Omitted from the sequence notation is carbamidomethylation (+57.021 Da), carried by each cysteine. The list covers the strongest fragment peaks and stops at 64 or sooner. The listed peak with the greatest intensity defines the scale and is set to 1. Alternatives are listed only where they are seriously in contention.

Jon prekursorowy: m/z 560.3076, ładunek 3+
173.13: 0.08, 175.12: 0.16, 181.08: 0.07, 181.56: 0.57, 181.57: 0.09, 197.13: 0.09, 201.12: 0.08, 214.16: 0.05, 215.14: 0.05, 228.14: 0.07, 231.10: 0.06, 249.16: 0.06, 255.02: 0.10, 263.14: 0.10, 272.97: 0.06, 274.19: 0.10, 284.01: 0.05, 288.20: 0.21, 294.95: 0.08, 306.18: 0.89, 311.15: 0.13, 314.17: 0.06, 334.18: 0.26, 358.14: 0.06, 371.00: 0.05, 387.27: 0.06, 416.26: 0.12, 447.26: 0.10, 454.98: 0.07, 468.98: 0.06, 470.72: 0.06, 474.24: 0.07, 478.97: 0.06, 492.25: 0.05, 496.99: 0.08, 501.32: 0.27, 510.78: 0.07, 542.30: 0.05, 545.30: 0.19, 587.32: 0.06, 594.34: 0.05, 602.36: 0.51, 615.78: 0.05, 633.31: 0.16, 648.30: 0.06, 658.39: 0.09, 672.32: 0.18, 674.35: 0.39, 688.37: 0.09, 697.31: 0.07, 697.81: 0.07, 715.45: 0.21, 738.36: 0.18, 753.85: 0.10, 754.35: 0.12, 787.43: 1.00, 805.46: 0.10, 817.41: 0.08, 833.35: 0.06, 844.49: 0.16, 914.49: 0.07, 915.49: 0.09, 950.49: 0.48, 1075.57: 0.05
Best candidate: QISYITEELTNIVR [confident, 99%]
Modified residues: none; Formula: C74H123N19O25; Monoisotopic mass: 1677.8938 Da; Precursor error: +4.3 ppm; Matched intensity: 20%; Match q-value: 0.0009; Protein match: Midasin (MDN1, Q12019); Protein positions: 2101-2114; Taxon: Saccharomyces cerevisiae
Assignments: 602.36 (y5), 501.32 (y4), 715.45 (y6), 175.12 (y1), 844.49 (y7), 274.19 (y2), 688.37 (b6-H2O), 817.41 (b7-H2O), 474.24 (b4-H2O), 587.32 (b5-H2O), 387.27 (y3), 214.16 (a2), 492.25 (b4)

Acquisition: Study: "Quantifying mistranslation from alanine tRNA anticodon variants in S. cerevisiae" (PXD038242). Origin (species): Saccharomyces cerevisiae. Sample conditions: material: cells; medium: medium lacking leucine and uracil. Protease for the digest: trypsin. Fragment spectra were generated by HCD and measured on Orbitrap Eclipse.